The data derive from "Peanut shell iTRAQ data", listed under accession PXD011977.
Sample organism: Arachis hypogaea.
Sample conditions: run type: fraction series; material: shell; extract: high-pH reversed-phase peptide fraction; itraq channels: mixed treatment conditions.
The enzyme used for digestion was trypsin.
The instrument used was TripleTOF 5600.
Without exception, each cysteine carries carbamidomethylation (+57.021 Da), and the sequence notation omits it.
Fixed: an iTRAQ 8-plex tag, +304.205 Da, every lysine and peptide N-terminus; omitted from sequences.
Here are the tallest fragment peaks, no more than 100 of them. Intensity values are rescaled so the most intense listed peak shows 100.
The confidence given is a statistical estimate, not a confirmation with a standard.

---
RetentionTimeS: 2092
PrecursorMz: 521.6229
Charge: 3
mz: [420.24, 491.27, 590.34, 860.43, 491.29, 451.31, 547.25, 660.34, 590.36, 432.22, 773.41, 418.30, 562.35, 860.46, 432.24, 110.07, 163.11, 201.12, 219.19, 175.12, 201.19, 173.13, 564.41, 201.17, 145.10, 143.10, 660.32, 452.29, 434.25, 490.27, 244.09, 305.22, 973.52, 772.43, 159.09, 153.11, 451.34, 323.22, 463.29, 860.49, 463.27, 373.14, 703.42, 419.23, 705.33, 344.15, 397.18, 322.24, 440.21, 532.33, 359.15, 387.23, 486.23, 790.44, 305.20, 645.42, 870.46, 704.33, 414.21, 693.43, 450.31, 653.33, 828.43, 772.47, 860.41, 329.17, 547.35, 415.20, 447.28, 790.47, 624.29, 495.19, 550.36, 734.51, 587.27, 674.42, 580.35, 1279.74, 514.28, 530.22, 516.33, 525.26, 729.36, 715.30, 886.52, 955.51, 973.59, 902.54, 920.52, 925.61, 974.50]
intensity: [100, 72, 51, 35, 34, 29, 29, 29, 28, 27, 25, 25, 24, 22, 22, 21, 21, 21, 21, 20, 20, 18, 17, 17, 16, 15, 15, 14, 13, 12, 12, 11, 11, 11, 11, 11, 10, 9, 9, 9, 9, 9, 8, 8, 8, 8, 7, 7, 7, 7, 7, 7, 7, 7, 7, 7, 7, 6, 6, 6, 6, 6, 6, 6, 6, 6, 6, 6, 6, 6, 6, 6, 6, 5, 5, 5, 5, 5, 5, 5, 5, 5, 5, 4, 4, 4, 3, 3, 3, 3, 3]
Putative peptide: DAVISLIDQER (0.50); else DAVISIIDQER (0.50)
The I/L forms fit the peaks equally well.
Fragment matches, assuming the first:
420.24: b1
491.27: b2
590.34: b3
860.43: y7
547.25: y4
432.22: y3
773.41: y6
562.35: a3
175.12: y1
660.32: y5
973.52: y8
772.43: b5-H2O
463.27: a2
373.14: internal-DQE
703.42: b4
414.21: y3-H2O
415.20: y3-NH3
790.47: b5
530.22: y4-NH3
955.51: y8-H2O